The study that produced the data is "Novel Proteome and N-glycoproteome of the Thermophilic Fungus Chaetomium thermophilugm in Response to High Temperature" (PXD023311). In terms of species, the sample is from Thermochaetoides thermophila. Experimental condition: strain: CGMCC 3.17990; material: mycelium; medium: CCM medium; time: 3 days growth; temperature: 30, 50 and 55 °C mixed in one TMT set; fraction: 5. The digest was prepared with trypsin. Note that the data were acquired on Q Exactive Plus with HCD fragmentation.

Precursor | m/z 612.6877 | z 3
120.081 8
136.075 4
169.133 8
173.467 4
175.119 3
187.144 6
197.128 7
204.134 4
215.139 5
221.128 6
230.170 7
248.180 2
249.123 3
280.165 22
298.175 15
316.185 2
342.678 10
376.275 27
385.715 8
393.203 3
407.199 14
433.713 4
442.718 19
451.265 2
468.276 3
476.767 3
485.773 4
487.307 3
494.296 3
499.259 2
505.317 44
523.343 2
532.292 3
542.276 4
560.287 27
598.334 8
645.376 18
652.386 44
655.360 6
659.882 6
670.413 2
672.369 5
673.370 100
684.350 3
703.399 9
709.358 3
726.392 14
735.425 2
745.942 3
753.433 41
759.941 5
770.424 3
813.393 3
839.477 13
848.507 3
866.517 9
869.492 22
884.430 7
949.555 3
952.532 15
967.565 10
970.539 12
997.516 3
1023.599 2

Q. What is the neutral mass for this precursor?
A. Evaluating 3 × (m/z − 1.00728) gives 1835.041 Da.

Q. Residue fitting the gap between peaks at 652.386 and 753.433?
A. The spacing comes out at 101.047. That corresponds to threonine (T), residue mass 101.048.

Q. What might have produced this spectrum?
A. [+229.1629]-EGGSIPVTLTFEK[+229.1629]
Probability correct: 0.99

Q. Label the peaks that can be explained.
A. 120.081: immonium F; 169.133: PV-CO internal; 187.144: TL-CO internal; 197.128: PV internal; 215.139: TL internal; 221.128: TF-CO internal; 230.170: whole tag; 249.123: TF internal; 280.165: SIP-H2O internal; 298.175: SIP internal; 316.185: TLT internal; 376.275: y1; 487.307: y2-H2O; 505.317: y2; 532.292: a4; 542.276: b4-H2O; 560.287: b4; 645.376: a5; 652.386: y3; 655.360: b5-H2O; 673.370: b5; 735.425: y4-H2O; 753.433: y4; 770.424: b6; 848.507: y5-H2O; 866.517: y5; 869.492: b7; 949.555: y6-H2O; 952.532: b8-H2O; 967.565: y6; 970.539: b8

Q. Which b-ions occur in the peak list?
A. b4, b5, b6, b7 and b8.

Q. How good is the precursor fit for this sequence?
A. From the calculated m/z, 612.6888, an error of -1.8 ppm follows.

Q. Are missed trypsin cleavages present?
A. None were missed.